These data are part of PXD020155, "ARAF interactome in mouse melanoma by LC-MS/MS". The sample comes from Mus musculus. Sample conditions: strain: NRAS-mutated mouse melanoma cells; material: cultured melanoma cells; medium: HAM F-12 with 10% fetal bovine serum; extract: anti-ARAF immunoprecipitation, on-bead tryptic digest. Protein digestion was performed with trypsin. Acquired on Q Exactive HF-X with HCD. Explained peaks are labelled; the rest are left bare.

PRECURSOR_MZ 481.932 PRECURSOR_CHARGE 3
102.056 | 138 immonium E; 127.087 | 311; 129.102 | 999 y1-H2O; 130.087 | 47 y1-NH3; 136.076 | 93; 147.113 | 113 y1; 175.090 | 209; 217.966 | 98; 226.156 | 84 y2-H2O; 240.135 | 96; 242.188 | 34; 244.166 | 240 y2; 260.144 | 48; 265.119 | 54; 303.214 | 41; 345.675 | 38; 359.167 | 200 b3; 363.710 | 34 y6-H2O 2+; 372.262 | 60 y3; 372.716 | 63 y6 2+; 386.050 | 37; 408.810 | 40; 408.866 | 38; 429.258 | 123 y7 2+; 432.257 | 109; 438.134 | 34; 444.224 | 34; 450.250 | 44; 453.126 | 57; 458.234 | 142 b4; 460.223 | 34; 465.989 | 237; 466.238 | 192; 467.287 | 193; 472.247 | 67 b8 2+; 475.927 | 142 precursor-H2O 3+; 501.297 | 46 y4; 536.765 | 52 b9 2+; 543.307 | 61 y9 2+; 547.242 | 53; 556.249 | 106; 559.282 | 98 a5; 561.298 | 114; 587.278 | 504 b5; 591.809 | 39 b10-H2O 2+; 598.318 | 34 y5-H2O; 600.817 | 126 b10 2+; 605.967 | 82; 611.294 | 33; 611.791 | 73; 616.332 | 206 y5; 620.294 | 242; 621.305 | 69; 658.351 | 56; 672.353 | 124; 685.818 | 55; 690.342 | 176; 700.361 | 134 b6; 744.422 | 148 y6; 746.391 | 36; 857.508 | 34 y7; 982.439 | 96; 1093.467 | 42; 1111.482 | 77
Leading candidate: RSDVELKDEKPK (confident)
Cleavages seen: 9 of 11; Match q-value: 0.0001; Source protein: UPF3 regulator of nonsense transcripts homolog B (yeast) (Upf3b, Q3ULL6); Residues: 311-322; Order taken from the database: R1-D3
Probable second peptide in the scan: AMKEYEEEERK (3+), giving y2 303.214, y3 432.257, b4 460.223, y4 561.298, y5 690.342, y8 1111.482